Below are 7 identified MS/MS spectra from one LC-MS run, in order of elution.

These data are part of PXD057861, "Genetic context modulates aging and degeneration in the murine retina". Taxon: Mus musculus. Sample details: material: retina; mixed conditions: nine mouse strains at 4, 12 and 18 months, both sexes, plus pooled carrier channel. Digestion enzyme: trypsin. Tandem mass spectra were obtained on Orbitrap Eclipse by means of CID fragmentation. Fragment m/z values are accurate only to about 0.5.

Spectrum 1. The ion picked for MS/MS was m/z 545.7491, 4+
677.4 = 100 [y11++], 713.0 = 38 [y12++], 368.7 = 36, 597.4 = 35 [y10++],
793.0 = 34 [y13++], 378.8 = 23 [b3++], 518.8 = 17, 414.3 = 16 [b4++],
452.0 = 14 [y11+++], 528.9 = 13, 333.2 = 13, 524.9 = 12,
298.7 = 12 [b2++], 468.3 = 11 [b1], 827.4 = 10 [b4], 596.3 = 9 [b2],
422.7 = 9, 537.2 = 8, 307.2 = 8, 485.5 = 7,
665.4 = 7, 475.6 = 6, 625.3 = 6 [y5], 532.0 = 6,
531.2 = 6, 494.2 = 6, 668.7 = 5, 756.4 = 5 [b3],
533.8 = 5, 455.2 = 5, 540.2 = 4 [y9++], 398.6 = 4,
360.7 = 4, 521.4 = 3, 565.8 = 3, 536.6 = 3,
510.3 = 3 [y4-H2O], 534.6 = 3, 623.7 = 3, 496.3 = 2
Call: [+304.2071]-YQC[+57.0215]AC[+57.0215]NPGYHPTHDR
How sure: near certain, 99%
Runners-up: none found
Precursor error: +1.1 ppm; Source protein: Fibrillin-1 (Fbn1, Q61554)

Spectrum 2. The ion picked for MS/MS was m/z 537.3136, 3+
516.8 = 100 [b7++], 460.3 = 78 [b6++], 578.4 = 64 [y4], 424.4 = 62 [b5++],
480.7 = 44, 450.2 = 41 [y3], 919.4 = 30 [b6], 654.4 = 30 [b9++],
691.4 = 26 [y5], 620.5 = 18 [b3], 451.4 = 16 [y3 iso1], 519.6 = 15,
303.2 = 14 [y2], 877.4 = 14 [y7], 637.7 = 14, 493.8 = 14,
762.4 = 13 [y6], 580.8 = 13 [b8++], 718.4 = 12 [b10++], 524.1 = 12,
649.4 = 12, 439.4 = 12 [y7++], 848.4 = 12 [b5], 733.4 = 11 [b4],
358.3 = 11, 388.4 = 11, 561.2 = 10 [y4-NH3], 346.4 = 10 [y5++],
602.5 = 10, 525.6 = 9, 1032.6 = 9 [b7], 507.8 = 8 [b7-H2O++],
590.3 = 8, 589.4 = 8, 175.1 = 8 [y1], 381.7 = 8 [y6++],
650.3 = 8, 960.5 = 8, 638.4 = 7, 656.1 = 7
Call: [+304.2071]-TLTIDAIQFQR
How sure: near certain, 99%
Runners-up: none found
Precursor error: +1.8 ppm; Source protein: Carnitine O-palmitoyltransferase 2, mitochondrial (Cpt2, P52825)

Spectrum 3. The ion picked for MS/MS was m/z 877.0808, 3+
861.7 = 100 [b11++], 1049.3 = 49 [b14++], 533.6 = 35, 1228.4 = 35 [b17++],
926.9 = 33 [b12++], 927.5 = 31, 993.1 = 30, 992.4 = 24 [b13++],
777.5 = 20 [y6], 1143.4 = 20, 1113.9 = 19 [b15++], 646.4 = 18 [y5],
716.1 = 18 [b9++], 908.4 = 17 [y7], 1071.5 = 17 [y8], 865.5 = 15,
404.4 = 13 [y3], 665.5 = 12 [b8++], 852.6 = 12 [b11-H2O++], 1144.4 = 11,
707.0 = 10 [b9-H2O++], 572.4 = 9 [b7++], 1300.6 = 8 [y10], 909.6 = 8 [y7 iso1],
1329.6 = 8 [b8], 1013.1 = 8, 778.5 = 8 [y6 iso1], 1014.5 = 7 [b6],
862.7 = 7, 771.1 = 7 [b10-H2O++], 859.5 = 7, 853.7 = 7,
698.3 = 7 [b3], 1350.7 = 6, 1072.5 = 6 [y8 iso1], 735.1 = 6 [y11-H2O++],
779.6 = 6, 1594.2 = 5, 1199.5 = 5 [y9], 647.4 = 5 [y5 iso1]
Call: [+304.2071]-TYESTQEWTQYMMLEQTR
How sure: near certain, 99%
Runners-up: none found
Precursor error: +1.7 ppm; Source protein: Rod cGMP-specific 3',5'-cyclic phosphodiesterase subunit alpha (Pde6a, P27664)

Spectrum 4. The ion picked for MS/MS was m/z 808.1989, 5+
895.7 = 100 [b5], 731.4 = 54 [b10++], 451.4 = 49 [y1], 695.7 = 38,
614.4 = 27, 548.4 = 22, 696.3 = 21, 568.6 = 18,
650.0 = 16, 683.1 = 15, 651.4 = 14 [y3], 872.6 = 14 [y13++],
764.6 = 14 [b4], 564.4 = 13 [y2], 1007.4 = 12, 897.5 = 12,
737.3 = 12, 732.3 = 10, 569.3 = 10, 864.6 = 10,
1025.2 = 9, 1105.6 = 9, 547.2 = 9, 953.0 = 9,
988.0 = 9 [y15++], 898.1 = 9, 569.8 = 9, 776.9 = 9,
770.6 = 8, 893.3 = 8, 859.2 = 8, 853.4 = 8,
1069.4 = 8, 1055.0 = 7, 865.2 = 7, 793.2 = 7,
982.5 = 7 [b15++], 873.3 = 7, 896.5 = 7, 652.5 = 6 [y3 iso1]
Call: [+304.2071]-SSWVMTC[+57.0215]AYAPSGNFVAC[+57.0215]GGLDNIC[+57.0215]SIYSLK[+304.2071]
How sure: very likely, 90%
Runners-up: none found
Precursor error: +2.3 ppm; Source protein: Guanine nucleotide-binding protein G(I)/G(S)/G(T) subunit beta-2 (Gnb2, P62880)

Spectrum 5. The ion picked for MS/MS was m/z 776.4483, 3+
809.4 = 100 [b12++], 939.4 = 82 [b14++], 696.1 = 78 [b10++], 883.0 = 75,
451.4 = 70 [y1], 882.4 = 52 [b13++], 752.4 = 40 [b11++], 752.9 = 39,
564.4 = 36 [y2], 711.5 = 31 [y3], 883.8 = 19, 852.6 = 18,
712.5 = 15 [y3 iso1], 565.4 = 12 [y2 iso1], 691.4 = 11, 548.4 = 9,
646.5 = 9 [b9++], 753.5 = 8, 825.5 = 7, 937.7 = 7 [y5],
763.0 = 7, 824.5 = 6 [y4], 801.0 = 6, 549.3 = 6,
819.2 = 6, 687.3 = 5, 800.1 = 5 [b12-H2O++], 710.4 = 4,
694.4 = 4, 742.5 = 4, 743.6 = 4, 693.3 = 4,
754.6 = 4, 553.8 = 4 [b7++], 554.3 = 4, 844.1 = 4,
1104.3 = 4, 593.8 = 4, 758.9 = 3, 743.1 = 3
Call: [+304.2071]-GLDSWNEGQVLLFLK[+304.2071]
How sure: very likely, 90%
Runners-up: none found
Precursor error: +2.1 ppm; Source protein: Sulfhydryl oxidase 2 (Qsox2, Q3TMX7)

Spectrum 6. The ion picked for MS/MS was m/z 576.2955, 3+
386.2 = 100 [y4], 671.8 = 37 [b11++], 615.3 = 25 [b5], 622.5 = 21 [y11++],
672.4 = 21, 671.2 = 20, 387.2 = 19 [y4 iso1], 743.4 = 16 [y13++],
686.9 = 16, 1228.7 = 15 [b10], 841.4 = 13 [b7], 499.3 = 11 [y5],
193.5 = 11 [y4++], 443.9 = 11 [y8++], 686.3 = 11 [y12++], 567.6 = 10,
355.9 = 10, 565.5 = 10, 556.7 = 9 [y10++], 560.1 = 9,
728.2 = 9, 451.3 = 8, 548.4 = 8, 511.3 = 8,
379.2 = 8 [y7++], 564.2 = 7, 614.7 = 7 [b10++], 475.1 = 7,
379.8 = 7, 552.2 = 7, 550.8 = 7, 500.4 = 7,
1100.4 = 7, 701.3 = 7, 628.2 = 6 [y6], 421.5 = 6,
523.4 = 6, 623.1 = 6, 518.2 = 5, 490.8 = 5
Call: [+42.0106]-AELQMLLEEEIPGGR
How sure: near certain, 99%
Runners-up: none found
Precursor error: +2.3 ppm; Source protein: Abl interactor 2 (Abi2, P62484)

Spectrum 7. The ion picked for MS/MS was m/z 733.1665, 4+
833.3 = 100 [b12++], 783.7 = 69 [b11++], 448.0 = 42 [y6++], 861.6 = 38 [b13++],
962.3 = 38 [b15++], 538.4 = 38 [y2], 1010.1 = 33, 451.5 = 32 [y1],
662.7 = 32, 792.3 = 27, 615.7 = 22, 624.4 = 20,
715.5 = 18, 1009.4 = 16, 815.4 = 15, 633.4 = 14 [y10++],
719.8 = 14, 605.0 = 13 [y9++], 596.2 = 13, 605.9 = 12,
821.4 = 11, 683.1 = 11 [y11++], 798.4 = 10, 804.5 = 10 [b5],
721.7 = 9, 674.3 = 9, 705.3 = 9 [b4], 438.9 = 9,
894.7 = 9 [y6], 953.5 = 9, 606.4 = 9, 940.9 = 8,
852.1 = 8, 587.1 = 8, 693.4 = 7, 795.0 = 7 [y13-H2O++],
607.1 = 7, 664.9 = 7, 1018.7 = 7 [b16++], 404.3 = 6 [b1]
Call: [+304.2071]-VLTSVDQYLELVGNSLPGTTSK[+304.2071]
How sure: very likely, 90%
Runners-up: none found
Precursor error: +2.2 ppm; Source protein: Protein Niban 2 (Niban2, Q8R1F1)